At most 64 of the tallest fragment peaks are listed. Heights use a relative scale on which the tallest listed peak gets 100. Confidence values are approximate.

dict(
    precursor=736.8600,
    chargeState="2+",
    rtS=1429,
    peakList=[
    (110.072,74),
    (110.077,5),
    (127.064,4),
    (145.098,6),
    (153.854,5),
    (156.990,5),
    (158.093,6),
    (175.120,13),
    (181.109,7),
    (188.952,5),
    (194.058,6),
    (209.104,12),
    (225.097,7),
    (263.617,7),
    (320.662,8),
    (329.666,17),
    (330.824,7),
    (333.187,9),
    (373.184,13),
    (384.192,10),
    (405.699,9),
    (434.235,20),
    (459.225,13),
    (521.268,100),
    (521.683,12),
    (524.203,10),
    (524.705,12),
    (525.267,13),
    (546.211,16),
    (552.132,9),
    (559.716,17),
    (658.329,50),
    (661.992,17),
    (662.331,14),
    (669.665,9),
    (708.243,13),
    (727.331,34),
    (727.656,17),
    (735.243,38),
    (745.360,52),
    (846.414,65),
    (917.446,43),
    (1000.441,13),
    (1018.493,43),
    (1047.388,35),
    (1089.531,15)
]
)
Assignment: PTNAATATSHSTASR (99%)
Modifications: none
Chemical formula: C58H97N21O24
Monoisotopic mass: 1471.7015 Da
Bond coverage: 10 of 14
Protein match: Pleckstrin homology domain-containing family A member 1 (PLEKHA1, Q9HB21)
Protein's organism: Homo sapiens
Order taken from the database: P1-A4, A13-S14
Peak identities: H immonium = 110.072 | y1-NH3 = 158.093 | y1 = 175.120 | int SH = 225.097 | y3 = 333.187 | y7++ = 373.184 | b4 = 384.192 | y4 = 434.235 | y9++ = 459.225 | y5 = 521.268 | y6 = 658.329 | y7 = 745.360 | y8 = 846.414 | y9 = 917.446 | y10 = 1018.493 | y11 = 1089.531

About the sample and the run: Sample: Homo sapiens. Protease used: trypsin. Frag. method: HCD.